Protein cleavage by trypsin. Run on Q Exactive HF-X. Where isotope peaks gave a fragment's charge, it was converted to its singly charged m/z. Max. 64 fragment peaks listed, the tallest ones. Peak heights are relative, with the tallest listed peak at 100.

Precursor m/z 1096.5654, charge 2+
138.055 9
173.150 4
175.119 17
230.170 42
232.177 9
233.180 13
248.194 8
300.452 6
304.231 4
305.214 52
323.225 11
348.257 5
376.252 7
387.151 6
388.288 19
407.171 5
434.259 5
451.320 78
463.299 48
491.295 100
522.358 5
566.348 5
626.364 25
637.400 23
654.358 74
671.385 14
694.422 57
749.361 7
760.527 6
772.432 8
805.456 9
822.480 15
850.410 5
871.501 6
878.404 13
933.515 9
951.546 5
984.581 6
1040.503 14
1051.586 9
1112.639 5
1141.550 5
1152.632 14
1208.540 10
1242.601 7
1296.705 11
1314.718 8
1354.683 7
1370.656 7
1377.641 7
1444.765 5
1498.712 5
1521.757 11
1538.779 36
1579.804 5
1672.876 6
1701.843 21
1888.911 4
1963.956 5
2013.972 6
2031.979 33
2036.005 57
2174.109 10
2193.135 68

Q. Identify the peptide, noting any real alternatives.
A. (tmtpro)-WYPSSDTTQQGWK(tmtpro) 99%

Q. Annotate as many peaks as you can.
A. 305.214: whole tag; 387.151: internal PSSD; 451.320: y1; 463.299: a1; 491.295: b1; 626.364: a2; 637.400: y2; 654.358: b2; 694.422: y3; 805.456: y4-NH3; 822.480: y4; 933.515: y5-NH3; 1040.503: b6; 1051.586: y6; 1141.550: b7; 1152.632: y7; 1242.601: b8; 1354.683: y9; 1370.656: b9; 1498.712: b10; 1521.757: y11-NH3; 1538.779: y11; 1701.843: y12

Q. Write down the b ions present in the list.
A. b1, b2, b6, b7, b8, b9 and b10.

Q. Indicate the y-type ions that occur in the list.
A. y1, y2, y3, y4, y6, y7, y9, y11 and y12.

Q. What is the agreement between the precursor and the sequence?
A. Compared with the calculated m/z (1096.5670), the error amounts to -1.5 ppm.

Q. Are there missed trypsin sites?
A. No.